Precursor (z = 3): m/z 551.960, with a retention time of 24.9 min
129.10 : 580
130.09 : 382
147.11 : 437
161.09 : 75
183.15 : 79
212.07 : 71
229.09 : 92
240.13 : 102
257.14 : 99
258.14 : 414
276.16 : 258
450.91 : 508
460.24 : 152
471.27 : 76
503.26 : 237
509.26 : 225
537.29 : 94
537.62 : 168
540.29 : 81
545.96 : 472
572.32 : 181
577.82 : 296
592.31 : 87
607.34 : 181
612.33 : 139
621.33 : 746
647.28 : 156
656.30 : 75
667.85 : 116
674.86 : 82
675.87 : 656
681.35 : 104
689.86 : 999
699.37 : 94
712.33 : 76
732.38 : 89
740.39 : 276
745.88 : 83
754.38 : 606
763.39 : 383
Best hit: [Carbamyl]-GRTITPVRTESHEK
Assignment confidence: 80%
Runners-up: none
Measured neutral mass: 1652.858 Da
What each peak is:
689.86,b12++
621.33,b11++
754.38,b13++
129.10,y1-H2O
545.96,precursor-H2O+++
147.11,y1
258.14,y2-H2O
130.09,y1-NH3
577.82,b10++
276.16,y2
572.32,b5
612.33,b11-H2O++
681.35,b12-NH3++
257.14,b2
699.37,y12++
592.31,y10++
745.88,b13-NH3++
471.27,b4

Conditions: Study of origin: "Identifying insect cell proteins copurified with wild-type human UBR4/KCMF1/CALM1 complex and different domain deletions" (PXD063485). Sample species: Trichoplusia ni. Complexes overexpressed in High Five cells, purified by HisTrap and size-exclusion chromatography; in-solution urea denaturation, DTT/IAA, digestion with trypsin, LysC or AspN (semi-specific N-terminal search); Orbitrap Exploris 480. Experimental condition: strain: High Five cells; material: purified recombinant human UBR4/KCMF1/CALM1 complex with copurified insect proteins; extract: HisTrap affinity and size-exclusion purification. Digestion: trypsin. The mass spectrometer used was Orbitrap Exploris 480, with HCD as the fragmentation method.